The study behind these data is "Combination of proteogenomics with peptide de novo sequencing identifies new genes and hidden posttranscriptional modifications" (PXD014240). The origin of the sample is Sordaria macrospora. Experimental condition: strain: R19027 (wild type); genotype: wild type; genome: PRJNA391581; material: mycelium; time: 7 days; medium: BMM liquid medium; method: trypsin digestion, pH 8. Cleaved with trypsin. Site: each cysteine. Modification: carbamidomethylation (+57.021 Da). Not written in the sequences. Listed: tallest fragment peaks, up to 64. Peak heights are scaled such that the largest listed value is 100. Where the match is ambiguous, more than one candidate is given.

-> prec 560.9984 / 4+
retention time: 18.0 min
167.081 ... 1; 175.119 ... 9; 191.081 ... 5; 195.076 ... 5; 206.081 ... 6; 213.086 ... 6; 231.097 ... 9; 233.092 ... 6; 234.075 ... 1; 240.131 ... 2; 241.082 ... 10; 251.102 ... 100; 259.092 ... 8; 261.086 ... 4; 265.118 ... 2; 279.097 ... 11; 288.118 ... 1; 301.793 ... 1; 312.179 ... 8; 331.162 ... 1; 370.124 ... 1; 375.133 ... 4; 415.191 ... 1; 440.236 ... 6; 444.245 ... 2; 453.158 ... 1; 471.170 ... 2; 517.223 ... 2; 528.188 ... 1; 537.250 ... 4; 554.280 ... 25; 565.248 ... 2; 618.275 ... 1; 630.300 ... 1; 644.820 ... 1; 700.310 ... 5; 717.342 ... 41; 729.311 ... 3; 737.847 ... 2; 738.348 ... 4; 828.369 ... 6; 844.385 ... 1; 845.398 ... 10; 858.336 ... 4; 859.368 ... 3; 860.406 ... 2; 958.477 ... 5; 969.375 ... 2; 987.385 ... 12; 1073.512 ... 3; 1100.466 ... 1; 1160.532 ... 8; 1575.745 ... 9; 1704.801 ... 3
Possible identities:
* DYEEETGEKSDLQYNQHR (99%)
PTMs: none | Monoisotopic mass: 2239.9618 Da | Error: +1.2 ppm | Cleavages seen: 14 of 17 | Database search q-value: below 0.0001 | Taxon: Sordaria macrospora | Neutral mass: 2239.964 Da | Order not fixed by the main ion series: D1-Y2, G7-E8
Peak assignments:
175.119 → y1
312.179 → y2
440.236 → y3
554.280 → y4
717.342 → y5
845.398 → y6
958.477 → y7
1073.512 → y8
537.250 → y8^2
1160.532 → y9
644.820 → y10^2
737.847 → y12^2
1575.745 → y13
1704.801 → y14
279.097 → b2
700.310 → y5-NH3
828.369 → y6-NH3
844.385 → y14-NH3^2
261.086 → b2-H2O
251.102 → a2
213.086 → int. ET-H2O
231.097 → int. ET
241.082 → int. EE-H2O
259.092 → int. EE
288.118 → int. ETG
331.162 → int. KSD
444.245 → int. KSDL